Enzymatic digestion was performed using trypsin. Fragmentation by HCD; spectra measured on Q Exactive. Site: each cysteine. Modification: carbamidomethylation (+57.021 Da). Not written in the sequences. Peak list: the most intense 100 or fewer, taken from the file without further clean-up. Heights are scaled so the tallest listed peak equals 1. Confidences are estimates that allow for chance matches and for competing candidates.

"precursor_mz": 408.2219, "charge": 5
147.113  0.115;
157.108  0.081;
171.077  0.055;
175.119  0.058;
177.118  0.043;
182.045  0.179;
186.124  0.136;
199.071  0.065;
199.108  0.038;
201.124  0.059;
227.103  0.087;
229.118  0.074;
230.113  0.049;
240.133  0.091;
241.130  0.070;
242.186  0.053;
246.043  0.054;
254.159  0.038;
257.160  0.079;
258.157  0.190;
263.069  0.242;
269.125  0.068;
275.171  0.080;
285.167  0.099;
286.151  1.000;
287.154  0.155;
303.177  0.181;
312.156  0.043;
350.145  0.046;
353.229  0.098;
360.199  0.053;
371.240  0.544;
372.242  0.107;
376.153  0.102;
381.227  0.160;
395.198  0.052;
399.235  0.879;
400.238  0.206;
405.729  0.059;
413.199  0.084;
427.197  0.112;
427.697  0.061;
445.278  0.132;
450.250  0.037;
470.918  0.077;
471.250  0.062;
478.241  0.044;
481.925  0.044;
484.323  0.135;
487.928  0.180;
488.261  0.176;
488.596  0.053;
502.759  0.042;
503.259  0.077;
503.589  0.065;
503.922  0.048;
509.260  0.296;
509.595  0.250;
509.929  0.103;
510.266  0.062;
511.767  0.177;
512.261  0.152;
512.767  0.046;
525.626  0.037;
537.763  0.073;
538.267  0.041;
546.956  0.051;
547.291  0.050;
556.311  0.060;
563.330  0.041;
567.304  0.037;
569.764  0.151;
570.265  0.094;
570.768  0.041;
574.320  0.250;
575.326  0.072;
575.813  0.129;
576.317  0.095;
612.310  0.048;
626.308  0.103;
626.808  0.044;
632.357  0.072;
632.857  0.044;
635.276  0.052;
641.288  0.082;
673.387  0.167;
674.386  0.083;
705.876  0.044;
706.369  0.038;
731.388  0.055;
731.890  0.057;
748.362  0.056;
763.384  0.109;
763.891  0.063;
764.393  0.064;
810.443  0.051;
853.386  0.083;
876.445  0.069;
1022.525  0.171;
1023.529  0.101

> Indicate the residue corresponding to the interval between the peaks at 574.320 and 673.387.
Between the peaks lies a gap of 99.067, matching valine (V), for which the residue mass is 99.068.

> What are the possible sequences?
1) REIIDM[Oxidation]IKPDHVEGIQK (99%)

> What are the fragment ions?
| m/z | ion |
|---|---|
| 147.113 | y1 |
| 201.124 | internal ID-28 |
| 229.118 | internal ID |
| 242.186 | internal IK |
| 257.160 | y2-18 |
| 258.157 | a2 |
| 263.069 | internal DM[Oxidation] |
| 269.125 | b2-17 |
| 275.171 | y2 |
| 286.151 | b2 |
| 287.154 | b2 M+1 |
| 350.145 | internal PDH |
| 371.240 | a3 |
| 372.242 | a3 M+1 |
| 376.153 | internal IDM[Oxidation] |
| 381.227 | b3-18 |
| 399.235 | b3 |
| 400.238 | b3 M+1 |
| 405.729 | y7(2+) |
| 445.278 | y4 |
| 470.918 | y12(3+) |
| 471.250 | y12(3+) M+1 |
| 478.241 | internal KPDH |
| 502.759 | y9-18(2+) |
| 509.260 | y13(3+) |
| 509.595 | y13(3+) M+1 |
| 509.929 | y13(3+) M+2 |
| 510.266 | y13(3+) M+3 |
| 511.767 | y9(2+) |
| 546.956 | y14(3+) |
| 547.291 | y14(3+) M+1 |
| 556.311 | y5-18 |
| 567.304 | y10-17(2+) |
| 574.320 | y5 |
| 575.326 | y5 M+1 |
| 575.813 | y10(2+) |
| 576.317 | y10(2+) M+1 |
| 632.357 | y11(2+) |
| 632.857 | y11(2+) M+1 |
| 635.276 | internal PDHVEG |
| 673.387 | y6 |
| 674.386 | y6 M+1 |
| 705.876 | y12(2+) |
| 731.388 | y13-64(2+) |
| 731.890 | y13-64(2+) M+1 |
| 763.384 | y13(2+) |
| 763.891 | y13(2+) M+1 |
| 764.393 | y13(2+) M+2 |
| 810.443 | y7 |
| 1022.525 | y9 |
| 1023.529 | y9 M+1 |

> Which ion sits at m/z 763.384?
Peak at m/z 763.384, assigned y13(2+): the last 13 residues (DMIKPDHVEGIQK), charge 2+.

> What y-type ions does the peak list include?
y1, y2, y4, y5, y6, y7, y9, y10, y11, y12, y13 and y14.

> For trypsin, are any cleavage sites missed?
Missed cleavage count: 1; located after R1.